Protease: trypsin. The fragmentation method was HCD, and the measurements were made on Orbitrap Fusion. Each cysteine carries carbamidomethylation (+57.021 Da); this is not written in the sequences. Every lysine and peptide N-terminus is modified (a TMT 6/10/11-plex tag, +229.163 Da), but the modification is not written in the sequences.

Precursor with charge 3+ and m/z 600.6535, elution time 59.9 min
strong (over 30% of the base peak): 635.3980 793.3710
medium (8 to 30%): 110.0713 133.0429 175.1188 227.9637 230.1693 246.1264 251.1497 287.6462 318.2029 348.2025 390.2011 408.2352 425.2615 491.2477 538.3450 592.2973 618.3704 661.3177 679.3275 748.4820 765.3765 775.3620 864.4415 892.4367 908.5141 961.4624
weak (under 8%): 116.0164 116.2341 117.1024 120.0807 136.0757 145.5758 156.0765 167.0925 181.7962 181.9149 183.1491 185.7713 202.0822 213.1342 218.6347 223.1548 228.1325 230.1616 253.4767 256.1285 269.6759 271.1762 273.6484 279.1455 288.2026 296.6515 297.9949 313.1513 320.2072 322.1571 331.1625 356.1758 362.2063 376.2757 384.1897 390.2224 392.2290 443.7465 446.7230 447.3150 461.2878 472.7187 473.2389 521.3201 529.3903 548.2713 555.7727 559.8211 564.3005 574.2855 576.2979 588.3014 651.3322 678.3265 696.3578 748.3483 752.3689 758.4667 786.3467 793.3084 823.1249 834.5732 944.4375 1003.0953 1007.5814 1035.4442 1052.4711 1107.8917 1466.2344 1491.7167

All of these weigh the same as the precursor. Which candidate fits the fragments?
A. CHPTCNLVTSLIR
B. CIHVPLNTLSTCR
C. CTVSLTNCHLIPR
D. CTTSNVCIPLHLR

Option D: CTTSNVCIPLHLR. A count of matched b and y ions gives 3 for A, 2 for B, 5 for C and 18 for D.

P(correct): 0.99
Peak labels: 635.3980 (y5) | 793.3710 (b5) | 892.4367 (b6) | 133.0429 (Imm-C(cam)) | 110.0713 (Imm-H) | 908.5141 (y7) | 679.3275 (b4) | 592.2973 (b3) | 175.1188 (y1) | 348.2025 (int(PLH)) | 748.4820 (y6) | 425.2615 (y3) | 765.3765 (a5) | 661.3177 (b4-H2O) | 618.3704 (y5-NH3) | 408.2352 (y3-NH3) | 251.1497 (int(LH)) | 538.3450 (y4) | 864.4415 (a6) | 491.2477 (b2) | 230.1693 (cleaved tag) | 318.2029 (y5++) | 390.2011 (b1) | 775.3620 (b5-H2O) | 1052.4711 (b7) | 574.2855 (b3-H2O) | 288.2026 (y2) | 1007.5814 (y8) | 564.3005 (a3) | 223.1548 (int(LH-CO)) | 461.2878 (int(IPLH)) | 651.3322 (a4) | 473.2389 (b2-H2O) | 271.1762 (y2-NH3) | 202.0822 (int(SN)) | 269.6759 (y4++) | 1035.4442 (b7-NH3) | 362.2063 (a1) | 521.3201 (y4-NH3) | 213.1342 (y3++)